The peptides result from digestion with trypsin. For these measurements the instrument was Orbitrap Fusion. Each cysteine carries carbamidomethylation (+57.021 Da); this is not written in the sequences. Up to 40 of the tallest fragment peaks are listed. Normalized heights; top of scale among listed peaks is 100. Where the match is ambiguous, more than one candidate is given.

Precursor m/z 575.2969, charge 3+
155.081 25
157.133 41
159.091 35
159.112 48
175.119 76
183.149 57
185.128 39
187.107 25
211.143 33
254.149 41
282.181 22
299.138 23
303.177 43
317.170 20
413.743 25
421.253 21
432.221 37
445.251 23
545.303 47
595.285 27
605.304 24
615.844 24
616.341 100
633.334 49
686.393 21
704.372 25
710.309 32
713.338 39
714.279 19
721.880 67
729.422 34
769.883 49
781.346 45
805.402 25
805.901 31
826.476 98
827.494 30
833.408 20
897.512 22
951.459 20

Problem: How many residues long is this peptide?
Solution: It has 16 residues.

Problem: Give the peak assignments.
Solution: {"175.12": "y1", "282.18": "internal-IAP", "299.14": "a2", "303.18": "y3", "413.74": "y8++", "432.22": "y4", "545.30": "y5", "616.34": "y6", "729.42": "y7", "826.48": "y8", "897.51": "y9"}

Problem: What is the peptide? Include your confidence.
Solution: YYGCGLIAPLALEGAR, probability 0.99

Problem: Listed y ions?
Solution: y1, y3, y4, y5, y6, y7, y8 and y9.

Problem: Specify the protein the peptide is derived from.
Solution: Arsenite methyltransferase (SPO2690, Q5LQ06, Ruegeria pomeroyi), residues 50 to 65.

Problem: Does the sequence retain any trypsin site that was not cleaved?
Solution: None.